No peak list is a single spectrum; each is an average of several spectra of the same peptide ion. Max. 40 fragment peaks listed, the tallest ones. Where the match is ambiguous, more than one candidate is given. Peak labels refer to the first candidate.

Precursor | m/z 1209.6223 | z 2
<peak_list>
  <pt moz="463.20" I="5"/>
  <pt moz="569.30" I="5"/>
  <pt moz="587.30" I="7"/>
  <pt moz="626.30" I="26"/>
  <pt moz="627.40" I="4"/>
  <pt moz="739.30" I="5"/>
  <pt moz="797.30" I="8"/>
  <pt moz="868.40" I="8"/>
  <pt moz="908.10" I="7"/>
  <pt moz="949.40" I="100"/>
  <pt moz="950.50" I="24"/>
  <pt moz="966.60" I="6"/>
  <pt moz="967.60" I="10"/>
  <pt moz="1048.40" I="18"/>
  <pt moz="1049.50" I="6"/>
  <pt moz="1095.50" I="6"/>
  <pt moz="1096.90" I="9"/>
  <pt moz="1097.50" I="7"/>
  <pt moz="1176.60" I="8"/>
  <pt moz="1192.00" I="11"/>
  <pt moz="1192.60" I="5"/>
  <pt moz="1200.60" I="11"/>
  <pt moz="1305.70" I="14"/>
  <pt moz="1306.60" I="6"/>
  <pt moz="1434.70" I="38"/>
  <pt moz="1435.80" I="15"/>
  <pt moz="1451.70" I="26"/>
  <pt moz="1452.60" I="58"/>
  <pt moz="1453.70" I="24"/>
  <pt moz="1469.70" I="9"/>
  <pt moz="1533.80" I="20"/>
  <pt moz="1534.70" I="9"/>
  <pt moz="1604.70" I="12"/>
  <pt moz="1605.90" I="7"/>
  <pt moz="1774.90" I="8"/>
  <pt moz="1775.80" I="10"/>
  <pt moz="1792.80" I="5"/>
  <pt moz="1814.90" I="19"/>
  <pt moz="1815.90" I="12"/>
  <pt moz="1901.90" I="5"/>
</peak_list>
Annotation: 463.20 is y4, 626.30 is y5 +Y, 739.30 is y6 +I, 949.40 is y8 +PL, 1048.40 is y9 +V, 1176.60 is y10 +Q, 1305.70 is y11 +E, 1434.70 is y12 +E, 1533.80 is y13 +V, 1604.70 is y14 +A, 1814.90 is y16 +PL, 908.10 is y16^2, 1901.90 is y17 +S, 1096.90 is y19^2 +QY, 1469.70 is b13, 1792.80 is b16 +PLI, 587.30 is b5-NH3, 797.30 is b7-NH3, 868.40 is b8-NH3, 966.60 is b9-H2O, 967.60 is b9-NH3, 1095.50 is b10-H2O, 1451.70 is b13-H2O, 1452.60 is b13-NH3, 1774.90 is b16-H2O, 1775.80 is b16-NH3, 1200.60 is parent-H2O^2, 627.40 is y5 13C, 950.50 is y8 13C, 1049.50 is y9 13C, 1306.60 is y11 13C, 1435.80 is y12 13C, 1453.70 is b13-NH3 13C, 1534.70 is y13 13C, 1815.90 is y16 13C
Leading candidate: QPQYSPLAVEEQVPLIYC[+57.0215]GVK
Estimated confidence: 0.99
Formula: C110H172N26O33S
Explained intensity: 94%
Backbone bonds with an ion: 13 of 20
Organism: Schizosaccharomyces pombe
Residues whose order the peaks leave open: Q1-P2, Q3-Y4, P6-L7, P14-L15, C18-K21

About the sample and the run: The origin of the sample is Schizosaccharomyces pombe. MS/MS fragmentation: CID. Fragment tolerance: 0.5 m/z.